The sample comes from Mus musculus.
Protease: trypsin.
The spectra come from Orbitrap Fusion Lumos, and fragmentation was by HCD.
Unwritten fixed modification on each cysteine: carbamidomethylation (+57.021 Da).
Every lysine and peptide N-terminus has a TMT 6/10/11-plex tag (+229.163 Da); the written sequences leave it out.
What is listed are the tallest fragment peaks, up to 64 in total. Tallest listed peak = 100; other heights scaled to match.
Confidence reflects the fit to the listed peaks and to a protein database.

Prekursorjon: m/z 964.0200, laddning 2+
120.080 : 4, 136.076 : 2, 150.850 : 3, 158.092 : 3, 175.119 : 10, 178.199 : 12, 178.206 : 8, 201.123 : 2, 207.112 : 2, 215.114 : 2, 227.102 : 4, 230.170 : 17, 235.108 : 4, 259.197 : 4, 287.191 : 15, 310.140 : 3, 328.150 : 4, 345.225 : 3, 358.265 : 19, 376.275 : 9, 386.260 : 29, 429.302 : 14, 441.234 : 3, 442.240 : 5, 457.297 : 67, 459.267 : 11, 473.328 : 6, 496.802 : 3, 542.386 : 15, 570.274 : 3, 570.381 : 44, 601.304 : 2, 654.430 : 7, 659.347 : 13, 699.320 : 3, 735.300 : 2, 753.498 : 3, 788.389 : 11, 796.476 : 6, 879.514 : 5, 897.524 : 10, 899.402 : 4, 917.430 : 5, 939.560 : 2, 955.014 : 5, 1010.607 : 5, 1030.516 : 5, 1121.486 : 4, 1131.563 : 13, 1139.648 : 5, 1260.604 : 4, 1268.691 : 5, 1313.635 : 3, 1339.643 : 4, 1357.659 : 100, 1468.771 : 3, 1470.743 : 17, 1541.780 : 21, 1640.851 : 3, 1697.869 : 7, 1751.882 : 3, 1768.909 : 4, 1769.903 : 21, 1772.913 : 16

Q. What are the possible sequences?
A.
#1 GVALPETIEEAENLGR: near certain, 99%

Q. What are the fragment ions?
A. 158.092 = y1-NH3; 175.119 = y1; 215.114 = y2-NH3; 227.102 = PE internal; 230.170 = tag ion; 259.197 = a1; 287.191 = b1; 310.140 = PET-H2O internal; 328.150 = PET internal; 345.225 = y3; 358.265 = a2; 386.260 = b2; 429.302 = a3; 441.234 = LPET internal; 442.240 = y4-NH3; 457.297 = b3; 459.267 = y4; 542.386 = a4; 570.274 = PETIE internal; 570.381 = b4; 659.347 = y6; 699.320 = PETIEE internal; 788.389 = y7; 796.476 = b6; 879.514 = b7-H2O; 897.524 = b7; 917.430 = y8; 955.014 = parent-H2O++; 1010.607 = b8; 1030.516 = y9; 1131.563 = y10; 1139.648 = b9; 1260.604 = y11; 1268.691 = b10; 1339.643 = y12-H2O; 1357.659 = y12; 1468.771 = b12; 1470.743 = y13; 1541.780 = y14; 1640.851 = y15

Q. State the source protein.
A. Solute carrier family 22 member 1 (Slc22a1, O08966), residues 519 to 534.

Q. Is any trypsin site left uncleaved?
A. Count: 0.

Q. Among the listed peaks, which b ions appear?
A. b1, b2, b3, b4, b6, b7, b8, b9, b10 and b12.

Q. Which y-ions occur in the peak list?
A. y1, y3, y4, y6, y7, y8, y9, y10, y11, y12, y13, y14 and y15.